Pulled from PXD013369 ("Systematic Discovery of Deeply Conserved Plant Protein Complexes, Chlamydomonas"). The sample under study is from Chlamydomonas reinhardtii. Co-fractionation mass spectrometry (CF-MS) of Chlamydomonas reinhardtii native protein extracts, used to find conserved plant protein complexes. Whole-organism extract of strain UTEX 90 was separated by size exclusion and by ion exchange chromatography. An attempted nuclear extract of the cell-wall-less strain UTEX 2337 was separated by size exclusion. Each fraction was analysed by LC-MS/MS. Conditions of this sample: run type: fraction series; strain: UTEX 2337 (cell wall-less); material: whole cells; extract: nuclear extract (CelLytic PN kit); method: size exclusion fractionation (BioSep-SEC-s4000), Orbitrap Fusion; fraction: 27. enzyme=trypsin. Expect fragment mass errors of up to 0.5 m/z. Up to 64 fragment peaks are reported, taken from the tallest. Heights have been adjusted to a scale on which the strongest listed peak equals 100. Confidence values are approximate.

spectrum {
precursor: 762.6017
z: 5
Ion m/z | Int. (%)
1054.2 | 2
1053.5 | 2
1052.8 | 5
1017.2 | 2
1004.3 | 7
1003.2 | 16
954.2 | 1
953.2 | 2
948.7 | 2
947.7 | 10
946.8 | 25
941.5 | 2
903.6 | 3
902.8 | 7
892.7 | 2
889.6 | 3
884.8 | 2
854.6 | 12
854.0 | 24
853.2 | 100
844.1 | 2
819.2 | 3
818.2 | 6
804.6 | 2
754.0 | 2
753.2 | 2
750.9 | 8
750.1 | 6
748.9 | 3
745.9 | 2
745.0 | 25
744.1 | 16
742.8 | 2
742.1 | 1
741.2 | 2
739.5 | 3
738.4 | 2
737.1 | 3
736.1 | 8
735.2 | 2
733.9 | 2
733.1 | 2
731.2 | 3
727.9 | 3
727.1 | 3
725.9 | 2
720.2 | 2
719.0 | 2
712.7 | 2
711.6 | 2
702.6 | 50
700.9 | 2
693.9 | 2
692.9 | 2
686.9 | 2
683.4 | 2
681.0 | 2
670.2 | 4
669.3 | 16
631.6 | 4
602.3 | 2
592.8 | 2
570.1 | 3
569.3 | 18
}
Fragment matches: 946.8 (b19²⁺); 1003.2 (b20²⁺ +L); 569.3 (y5-H2O); 853.2 (y16²⁺ or b17²⁺); 570.1 (y5-H2O M+1)
Peptide call: VGAWLLADMAHISGLVAADLVPSPFGFADVVTTTTHK isolated at M+1 - 0.75
Observed mass: 3807.972 Da (M+1 peak)